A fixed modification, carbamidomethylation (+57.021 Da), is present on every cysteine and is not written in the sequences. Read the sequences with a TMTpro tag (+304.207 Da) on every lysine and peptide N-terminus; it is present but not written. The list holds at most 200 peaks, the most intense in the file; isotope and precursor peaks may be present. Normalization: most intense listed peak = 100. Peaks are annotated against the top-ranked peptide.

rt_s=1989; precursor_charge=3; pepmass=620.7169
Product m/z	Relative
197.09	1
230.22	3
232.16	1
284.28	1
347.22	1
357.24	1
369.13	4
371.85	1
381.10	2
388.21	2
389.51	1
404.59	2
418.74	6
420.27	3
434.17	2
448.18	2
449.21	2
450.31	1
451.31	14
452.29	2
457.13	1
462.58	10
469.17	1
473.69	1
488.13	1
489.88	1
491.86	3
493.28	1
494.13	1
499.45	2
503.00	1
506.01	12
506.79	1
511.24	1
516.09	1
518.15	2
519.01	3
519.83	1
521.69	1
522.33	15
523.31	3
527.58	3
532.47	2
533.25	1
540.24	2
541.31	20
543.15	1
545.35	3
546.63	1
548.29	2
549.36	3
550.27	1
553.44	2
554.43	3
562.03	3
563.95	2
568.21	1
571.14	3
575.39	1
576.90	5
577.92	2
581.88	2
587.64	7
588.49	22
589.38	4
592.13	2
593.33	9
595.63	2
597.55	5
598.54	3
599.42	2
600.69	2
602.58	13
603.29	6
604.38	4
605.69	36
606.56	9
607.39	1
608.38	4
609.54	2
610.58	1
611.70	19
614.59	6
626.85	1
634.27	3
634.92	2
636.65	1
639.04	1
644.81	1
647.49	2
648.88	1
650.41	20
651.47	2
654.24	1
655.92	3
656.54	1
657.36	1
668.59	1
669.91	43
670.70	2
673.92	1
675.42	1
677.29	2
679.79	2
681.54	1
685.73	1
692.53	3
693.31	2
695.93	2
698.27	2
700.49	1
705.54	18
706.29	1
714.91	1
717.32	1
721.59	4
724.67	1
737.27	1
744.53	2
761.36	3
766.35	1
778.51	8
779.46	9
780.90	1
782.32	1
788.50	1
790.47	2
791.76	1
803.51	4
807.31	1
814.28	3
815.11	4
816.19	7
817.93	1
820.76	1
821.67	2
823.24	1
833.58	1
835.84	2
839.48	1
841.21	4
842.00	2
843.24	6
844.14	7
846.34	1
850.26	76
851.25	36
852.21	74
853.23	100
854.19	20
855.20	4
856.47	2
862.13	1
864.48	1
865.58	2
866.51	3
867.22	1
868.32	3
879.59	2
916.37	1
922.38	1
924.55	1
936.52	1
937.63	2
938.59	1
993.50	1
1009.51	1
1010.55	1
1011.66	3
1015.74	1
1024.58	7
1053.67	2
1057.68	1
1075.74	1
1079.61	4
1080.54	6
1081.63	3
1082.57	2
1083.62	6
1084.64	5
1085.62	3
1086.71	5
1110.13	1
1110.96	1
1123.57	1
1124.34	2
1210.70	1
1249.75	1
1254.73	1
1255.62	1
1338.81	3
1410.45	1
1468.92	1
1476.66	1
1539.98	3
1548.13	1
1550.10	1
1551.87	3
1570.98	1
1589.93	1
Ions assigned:
451.31 y1 +K
522.33 y2 +A
593.33 y3 +A
650.41 y4 +G
779.46 y5 +E
937.63 y7 +SA
1024.58 y8 +S
418.74 b2^2+ +KV
462.58 b3^2+ +S
506.01 b4^2+ +S
541.31 b5^2+ +A
605.69 b6^2+ +E
1338.81 b8 +GA
669.91 b8^2+
705.54 b9^2+ +A
452.29 y1 isotope
523.31 y2 isotope
651.47 y4 isotope
938.59 y7 isotope
Proposed peptide: KVSSAEGAAK, confident
Chemical formula: C63[13C]21H145N15[15N]6O24
Monoisotopic mass: 1859.1298 Da
Bond coverage: 8 of 9
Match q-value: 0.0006

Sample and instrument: The origin of the sample is Homo sapiens. The sample: material: retina (macular punch inferior to fovea); mixed in multiplex: post-mortem interval 12 h and 18 h, 7 donors; fraction: high pH fraction 31% acetonitrile. Protease used: trypsin. Instrument: Orbitrap Eclipse; fragmentation: CID. Fragments were measured at unit resolution, so match them within 0.5 m/z.